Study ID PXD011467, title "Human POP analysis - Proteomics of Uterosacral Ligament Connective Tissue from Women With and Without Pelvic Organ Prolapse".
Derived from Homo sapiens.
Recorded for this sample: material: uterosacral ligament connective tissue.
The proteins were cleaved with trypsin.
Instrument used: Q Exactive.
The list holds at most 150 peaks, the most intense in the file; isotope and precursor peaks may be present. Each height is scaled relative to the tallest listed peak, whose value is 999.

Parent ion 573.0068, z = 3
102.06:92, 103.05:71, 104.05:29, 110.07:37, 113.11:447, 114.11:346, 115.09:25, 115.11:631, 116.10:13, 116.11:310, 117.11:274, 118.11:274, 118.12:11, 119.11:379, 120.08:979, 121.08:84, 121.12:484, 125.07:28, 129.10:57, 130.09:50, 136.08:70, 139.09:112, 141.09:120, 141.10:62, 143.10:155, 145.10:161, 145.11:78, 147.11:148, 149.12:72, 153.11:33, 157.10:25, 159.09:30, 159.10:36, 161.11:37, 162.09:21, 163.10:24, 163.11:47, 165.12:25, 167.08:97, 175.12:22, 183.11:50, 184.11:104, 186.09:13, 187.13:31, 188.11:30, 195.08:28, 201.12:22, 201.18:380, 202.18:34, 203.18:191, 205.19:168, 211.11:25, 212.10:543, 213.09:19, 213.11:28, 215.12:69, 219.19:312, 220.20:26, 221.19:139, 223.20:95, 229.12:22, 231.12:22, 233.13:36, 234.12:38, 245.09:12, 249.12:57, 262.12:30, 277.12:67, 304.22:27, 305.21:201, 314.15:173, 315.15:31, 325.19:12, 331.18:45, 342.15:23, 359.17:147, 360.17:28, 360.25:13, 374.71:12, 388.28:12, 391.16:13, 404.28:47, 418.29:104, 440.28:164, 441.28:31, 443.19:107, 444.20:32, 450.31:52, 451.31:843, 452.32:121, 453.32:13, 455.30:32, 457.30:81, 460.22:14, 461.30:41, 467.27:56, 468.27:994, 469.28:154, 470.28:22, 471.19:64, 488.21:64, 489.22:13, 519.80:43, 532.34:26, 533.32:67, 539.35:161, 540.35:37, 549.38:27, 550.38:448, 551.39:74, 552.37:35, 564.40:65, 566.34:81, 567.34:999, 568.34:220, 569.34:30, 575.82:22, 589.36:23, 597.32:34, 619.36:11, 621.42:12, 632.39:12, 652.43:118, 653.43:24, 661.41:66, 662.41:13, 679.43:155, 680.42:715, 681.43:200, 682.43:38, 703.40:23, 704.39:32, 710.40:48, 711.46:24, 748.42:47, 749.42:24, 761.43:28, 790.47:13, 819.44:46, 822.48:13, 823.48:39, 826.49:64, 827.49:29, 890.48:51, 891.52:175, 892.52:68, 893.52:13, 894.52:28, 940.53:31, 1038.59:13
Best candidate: [iTRAQ8plex]-YVLPNFEVK[iTRAQ8plex]
How sure: 99%
Modified residues: an iTRAQ 8-plex tag on the N-terminus and an iTRAQ 8-plex tag on K9 | Molecular formula: C68[13C]14H129N17[15N]2O20 | Monoisotopic mass: 1716.0072 Da | Bond coverage: 8 of 8 | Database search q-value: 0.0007 | Measured neutral mass: 1715.999 Da | Residues the ladder does not order: none
Ion assignments: y1 (451.31), y2 (550.38), y3 (679.43), y4 (826.49), y5 (940.53), b1 (468.27), b2 (567.34), b3 (680.42), b5 (891.52), b6 (1038.59), y3-H2O (661.41), a1 (440.28), a2 (539.35), a3 (652.43), PN-CO internal (184.11), EV-CO internal (201.12), EV-H2O internal (211.11), PN internal (212.10), EV internal (229.12), NF-CO internal (234.12), FE-CO internal (249.12), NF internal (262.12), FE internal (277.12), LPN internal (325.19), PNF internal (359.17), NFE internal (391.16), PNFE internal (488.21), immonium E (102.06), immonium Y (136.08), intact tag (305.21), reporter ion (113.11), reporter ion (114.11), reporter ion (115.11), reporter ion (116.10), reporter ion (116.11), reporter ion (117.11), reporter ion (118.11), reporter ion (118.12), reporter ion (119.11), reporter ion (121.12), PN internal isotope (213.11), PNF internal isotope (360.17), a1 isotope (441.28), y1 isotope (452.32), y1 2nd isotope (453.32), b1 isotope (469.28), b1 2nd isotope (470.28), PNFE internal isotope (489.22), a2 isotope (540.35), y2 isotope (551.39), b2 isotope (568.34), b2 2nd isotope (569.34), a3 isotope (653.43), y3-H2O isotope (662.41), b3 isotope (681.43), b3 2nd isotope (682.43), y4 isotope (827.49), b5 isotope (892.52), b5 2nd isotope (893.52)